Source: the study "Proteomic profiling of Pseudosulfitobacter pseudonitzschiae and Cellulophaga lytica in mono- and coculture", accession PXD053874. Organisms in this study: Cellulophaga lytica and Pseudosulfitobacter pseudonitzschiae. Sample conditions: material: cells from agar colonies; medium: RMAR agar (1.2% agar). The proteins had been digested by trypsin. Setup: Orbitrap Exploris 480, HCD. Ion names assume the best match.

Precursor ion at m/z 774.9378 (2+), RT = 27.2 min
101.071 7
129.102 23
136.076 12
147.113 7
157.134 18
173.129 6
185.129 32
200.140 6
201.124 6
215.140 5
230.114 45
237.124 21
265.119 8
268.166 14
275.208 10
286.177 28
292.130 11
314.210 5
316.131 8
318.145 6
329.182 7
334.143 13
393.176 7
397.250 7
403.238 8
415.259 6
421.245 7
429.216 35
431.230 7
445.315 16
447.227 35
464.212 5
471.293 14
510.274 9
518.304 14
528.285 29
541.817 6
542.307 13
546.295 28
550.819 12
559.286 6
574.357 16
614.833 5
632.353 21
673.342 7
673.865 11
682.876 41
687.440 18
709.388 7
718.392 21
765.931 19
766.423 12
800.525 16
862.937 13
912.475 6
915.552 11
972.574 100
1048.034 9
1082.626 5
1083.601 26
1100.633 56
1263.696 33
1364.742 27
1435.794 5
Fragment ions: 147.113 y1; 275.208 y2; 445.315 y4; 574.357 y5; 687.440 y6; 800.525 y7; 915.552 y8; 972.574 y9; 1100.633 y10; 550.819 y10++; 1263.696 y11; 632.353 y11++; 1364.742 y12; 682.876 y12++; 1435.794 y13; 718.392 y13++; 185.129 b2; 286.177 b3; 129.102 y1-H2O; 1082.626 y10-H2O; 1083.601 y10-NH3; 541.817 y10-H2O++; 542.307 y10-NH3++; 673.865 y12-H2O++; 709.388 y13-H2O++; 268.166 b3-H2O; 431.230 b4-H2O; 559.286 b5-H2O; 157.134 a2; 765.931 p-H2O++; 766.423 p-NH3++; 237.124 internal-TY-CO; 265.119 internal-TY; 292.130 internal-YQ; 393.176 internal-TYQ; 464.212 internal-ATYQ; 101.071 imm(Q); 136.076 imm(Y)
Best match: IATYQGDIIEGLKK
Confidence: almost certain
Also possible: none
Modified residues: none | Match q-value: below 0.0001 | Protein: UspA domain-containing protein (Celly_1213, F0RG75) | Location: 79-92 | Organism: Cellulophaga lytica | Residues the ladder does not order: G11-L12